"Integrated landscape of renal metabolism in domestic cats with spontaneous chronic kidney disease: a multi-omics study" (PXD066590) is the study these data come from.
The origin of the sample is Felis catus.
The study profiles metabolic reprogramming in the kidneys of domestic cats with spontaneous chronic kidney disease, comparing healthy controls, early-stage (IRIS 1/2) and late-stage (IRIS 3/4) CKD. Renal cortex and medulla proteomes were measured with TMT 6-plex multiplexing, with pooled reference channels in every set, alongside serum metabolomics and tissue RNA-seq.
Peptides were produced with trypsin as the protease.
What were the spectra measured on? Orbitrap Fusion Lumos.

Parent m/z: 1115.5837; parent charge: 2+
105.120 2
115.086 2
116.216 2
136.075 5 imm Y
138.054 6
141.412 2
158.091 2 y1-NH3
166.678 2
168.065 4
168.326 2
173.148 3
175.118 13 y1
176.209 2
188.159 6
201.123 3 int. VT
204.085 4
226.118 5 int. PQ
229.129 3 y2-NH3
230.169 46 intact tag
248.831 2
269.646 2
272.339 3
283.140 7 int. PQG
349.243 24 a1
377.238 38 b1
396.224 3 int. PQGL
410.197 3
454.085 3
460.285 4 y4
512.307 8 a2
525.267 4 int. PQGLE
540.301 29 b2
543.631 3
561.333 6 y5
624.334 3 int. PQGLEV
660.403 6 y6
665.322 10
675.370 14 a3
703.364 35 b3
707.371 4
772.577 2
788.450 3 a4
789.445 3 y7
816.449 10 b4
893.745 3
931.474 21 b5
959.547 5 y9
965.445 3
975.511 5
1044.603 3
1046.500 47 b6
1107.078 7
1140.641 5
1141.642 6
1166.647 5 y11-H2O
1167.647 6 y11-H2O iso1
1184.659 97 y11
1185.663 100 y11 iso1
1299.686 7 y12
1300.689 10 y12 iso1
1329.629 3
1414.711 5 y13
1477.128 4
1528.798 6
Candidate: [TMT6plex]-FYYIDDPQGLEVTITAR
Match confidence: secure
Modified residues: a TMT 6/10/11-plex tag on the N-terminus
Formula: C100[13C]4H157N22[15N]O31
Theoretical neutral mass: 2229.1520 Da
Mass error: +0.4 ppm
Bond coverage: 12 of 16
Organism: Felis catus
Neutral mass: 2229.153 Da
Residues the ladder does not order: P7-Q8, G9-L10, I14-A16